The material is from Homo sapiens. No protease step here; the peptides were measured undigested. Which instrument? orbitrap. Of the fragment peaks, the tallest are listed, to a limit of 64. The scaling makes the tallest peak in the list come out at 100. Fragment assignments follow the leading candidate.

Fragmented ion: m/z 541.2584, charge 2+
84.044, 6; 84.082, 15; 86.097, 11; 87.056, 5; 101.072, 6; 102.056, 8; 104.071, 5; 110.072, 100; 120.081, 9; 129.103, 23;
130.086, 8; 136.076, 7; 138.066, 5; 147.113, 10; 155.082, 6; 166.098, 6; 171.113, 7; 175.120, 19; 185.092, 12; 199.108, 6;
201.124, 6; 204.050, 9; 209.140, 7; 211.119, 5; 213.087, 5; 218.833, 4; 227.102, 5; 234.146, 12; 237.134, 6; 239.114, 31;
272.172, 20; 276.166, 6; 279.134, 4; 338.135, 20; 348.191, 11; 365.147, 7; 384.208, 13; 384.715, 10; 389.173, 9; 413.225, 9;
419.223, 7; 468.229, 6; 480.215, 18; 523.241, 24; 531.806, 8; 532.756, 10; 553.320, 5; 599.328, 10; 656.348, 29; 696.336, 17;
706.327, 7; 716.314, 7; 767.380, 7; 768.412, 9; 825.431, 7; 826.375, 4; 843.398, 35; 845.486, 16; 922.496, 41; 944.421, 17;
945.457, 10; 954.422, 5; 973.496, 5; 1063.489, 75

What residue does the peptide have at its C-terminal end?
That is lysine (K).

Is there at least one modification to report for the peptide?
No, nothing to report.

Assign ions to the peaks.
- 147.113: y1 +K
- 234.146: y2 +S
- 348.191: y3 +N
- 419.223: y4 +A
- 696.336: y7 +GGY
- 843.398: y8 +F
- 239.114: b2 +HT
- 129.103: y1-H2O
- 130.086: y1-NH3
- 826.375: y8-NH3
- 716.314: b7-H2O
- 211.119: a2
- 84.082: imm K-NH3
- 87.056: imm N
- 110.072: imm H
- 120.081: imm F
- 136.076: imm Y

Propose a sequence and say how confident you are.
HTFGGYANSK (0.99)

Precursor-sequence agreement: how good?
Calculated m/z: 541.2567; error: +3.1 ppm.

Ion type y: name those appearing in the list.
y1, y2, y3, y4, y7 and y8.

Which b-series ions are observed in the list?
b2.

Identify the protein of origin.
WD repeat-containing protein 82 (WDR82, Q6UXN9), residues 230 to 239.